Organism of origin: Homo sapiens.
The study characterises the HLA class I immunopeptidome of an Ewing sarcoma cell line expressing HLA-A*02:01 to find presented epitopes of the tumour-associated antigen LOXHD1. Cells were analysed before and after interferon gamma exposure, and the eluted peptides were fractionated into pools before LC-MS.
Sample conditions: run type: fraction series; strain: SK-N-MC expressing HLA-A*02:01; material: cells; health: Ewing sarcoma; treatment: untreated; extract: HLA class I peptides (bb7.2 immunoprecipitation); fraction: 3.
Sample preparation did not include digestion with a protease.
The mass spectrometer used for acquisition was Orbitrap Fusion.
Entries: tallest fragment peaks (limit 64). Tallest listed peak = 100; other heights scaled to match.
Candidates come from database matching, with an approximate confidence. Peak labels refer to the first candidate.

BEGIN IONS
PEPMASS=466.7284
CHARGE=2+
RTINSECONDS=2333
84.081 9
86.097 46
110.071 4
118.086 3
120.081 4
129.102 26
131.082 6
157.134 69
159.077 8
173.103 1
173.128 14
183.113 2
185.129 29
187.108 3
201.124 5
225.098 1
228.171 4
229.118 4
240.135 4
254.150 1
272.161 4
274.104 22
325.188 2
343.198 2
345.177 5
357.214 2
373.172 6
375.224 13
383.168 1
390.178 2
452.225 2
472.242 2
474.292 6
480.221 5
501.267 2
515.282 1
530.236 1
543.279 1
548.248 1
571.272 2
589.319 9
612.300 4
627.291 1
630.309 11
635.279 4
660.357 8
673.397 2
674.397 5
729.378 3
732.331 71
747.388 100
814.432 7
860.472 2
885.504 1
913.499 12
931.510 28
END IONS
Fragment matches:
732.331 y7
86.097 immonium L/I
173.128 a2
201.124 b2
480.221 int PSASH
120.081 immonium F
635.279 y6
110.071 immonium H
183.113 b2-H2O
390.178 y3
548.248 y5
627.291 int PSASHF
515.282 a6
543.279 b6
383.168 int SASH
530.236 y5-H2O
First choice: SLPSASHFS
Assignment confidence: 0.98
Modifications: none | Formula: C41H61N11O14 | Monoisotopic mass: 931.4399 Da | Matched intensity: 27% | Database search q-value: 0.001 | From protein: Protein PRRC2C (PRRC2C, Q9Y520) | Protein's organism: Homo sapiens | Residues the ladder does not order: S1-L2, A5-S6, H7-S9
Likely interfering peptide: AISADVKEV (2+, m/z 466.26): y1 118.086, b2 185.129, b3 272.161, b4 343.198, y3 375.224, y4 474.292, y5 589.319, y6 660.357, y7 747.388, b8 814.432, y8 860.472